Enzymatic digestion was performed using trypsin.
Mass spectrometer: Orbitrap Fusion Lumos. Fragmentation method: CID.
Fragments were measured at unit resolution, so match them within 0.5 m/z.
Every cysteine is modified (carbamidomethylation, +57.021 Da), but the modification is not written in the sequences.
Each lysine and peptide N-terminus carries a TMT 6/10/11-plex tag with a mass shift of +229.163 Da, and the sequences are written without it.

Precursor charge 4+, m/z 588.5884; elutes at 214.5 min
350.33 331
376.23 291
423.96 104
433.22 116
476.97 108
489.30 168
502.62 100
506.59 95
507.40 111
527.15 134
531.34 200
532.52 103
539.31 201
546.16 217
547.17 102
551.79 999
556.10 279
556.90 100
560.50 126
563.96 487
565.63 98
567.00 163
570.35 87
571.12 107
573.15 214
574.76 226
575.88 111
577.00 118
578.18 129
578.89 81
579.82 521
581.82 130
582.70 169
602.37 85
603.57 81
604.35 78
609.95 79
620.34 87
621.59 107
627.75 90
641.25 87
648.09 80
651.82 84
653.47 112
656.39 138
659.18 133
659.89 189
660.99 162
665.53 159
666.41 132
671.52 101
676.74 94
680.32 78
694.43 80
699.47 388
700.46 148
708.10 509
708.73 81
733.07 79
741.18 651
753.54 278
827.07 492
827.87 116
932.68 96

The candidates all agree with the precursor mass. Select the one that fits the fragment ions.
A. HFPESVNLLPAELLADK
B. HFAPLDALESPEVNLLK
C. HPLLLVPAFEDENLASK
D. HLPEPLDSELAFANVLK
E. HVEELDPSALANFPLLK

Final answer: E, HVEELDPSALANFPLLK.

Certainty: 99%
Marked peaks: 376.23 is y1, 489.30 is y2, 602.37 is y3, 699.47 is y4, 350.33 is y4²⁺, 573.15 is y8²⁺, 753.54 is b12²⁺, 827.07 is b13²⁺, 651.82 is y10²⁺ or b10-H2O²⁺